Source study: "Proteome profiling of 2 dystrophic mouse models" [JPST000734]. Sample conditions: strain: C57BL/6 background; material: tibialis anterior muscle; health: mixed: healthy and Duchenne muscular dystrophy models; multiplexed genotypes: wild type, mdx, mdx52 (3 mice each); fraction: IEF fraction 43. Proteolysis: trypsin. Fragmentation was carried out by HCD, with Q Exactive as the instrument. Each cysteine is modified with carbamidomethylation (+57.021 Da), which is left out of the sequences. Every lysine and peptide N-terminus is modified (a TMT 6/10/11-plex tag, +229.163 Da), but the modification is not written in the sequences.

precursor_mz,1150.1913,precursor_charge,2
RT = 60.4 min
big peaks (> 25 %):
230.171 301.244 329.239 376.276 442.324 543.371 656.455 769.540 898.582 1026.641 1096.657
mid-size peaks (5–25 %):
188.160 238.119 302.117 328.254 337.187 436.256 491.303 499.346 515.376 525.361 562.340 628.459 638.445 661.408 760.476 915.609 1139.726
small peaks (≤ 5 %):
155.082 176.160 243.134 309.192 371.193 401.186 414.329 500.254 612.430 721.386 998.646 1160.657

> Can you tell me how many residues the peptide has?
Its length is 17 residues.

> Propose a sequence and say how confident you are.
  VLTILEQIPGM(+15.99)VVVADK - 0.99

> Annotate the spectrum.
* 376.276 = y1
* 491.303 = y2
* 562.340 = y3
* 661.408 = y4
* 760.476 = y5
* 1160.657 = y9
* 329.239 = b1
* 442.324 = b2
* 543.371 = b3
* 656.455 = b4
* 769.540 = b5
* 898.582 = b6
* 1026.641 = b7
* 1139.726 = b8
* 1096.657 = y9-CH4SO
* 525.361 = b3-H2O
* 638.445 = b4-H2O
* 301.244 = a1
* 414.329 = a2
* 515.376 = a3
* 628.459 = a4
* 998.646 = a7
* 155.082 = int(PG)
* 243.134 = int(LE)
* 302.117 = int(PGM(+15.99))
* 371.193 = int(LEQ)
* 401.186 = int(PGM(+15.99)V)
* 500.254 = int(PGM(+15.99)VV)
* 230.171 = cleaved tag

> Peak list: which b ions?
b1, b2, b3, b4, b5, b6, b7 and b8.

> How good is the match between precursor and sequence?
Calculated m/z 1150.1892 implies an error of +1.8 ppm.